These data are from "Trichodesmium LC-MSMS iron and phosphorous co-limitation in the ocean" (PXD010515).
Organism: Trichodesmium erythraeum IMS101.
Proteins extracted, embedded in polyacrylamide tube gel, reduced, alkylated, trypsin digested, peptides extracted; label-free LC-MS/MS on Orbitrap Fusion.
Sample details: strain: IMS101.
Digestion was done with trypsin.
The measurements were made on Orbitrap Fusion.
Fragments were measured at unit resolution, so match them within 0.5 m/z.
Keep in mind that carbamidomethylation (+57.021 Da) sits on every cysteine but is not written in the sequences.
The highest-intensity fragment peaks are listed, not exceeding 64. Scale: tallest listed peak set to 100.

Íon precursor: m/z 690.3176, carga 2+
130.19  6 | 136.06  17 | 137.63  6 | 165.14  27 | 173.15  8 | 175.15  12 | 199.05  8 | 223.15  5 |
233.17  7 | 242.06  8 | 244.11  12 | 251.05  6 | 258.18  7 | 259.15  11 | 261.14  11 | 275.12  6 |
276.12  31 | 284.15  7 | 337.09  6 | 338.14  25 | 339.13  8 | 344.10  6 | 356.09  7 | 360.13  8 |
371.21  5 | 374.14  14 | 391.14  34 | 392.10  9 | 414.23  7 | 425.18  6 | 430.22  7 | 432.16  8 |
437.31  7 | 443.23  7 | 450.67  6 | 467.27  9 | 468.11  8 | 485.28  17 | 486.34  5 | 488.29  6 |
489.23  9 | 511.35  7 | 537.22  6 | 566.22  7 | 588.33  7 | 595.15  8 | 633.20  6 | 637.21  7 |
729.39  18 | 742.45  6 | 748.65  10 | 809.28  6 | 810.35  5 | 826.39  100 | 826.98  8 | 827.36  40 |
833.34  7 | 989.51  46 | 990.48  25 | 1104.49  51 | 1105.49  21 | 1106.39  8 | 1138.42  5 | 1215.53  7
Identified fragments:
ion	m/z
y6	826.39
y8	1104.49
y7	989.51
b3	391.14
b2	276.12
y7 iso1	990.48
y2	338.14
y8 iso1	1105.49
y5	729.39
immonium Y	136.06
b3-17	374.14
y1	175.15
b2-17	259.15
y3	467.27
b3 iso1	392.10
y9-17	1215.53
y4	566.22
b2-18	258.18
b5-18	633.20
b4-17	537.22
ID: FQDYPYVEYR
Assignment confidence: confident
Modified residues: none
Elemental formula: C66H86N14O19
Explained intensity: 55%
Backbone bonds with an ion: 8 of 9
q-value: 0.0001
Protein: Beta-ketoacyl synthase (Tery_3819, Q10Y11)
Species: Trichodesmium erythraeum
Measured neutral mass: 1378.621 Da
Residues whose order the peaks leave open: F1-Q2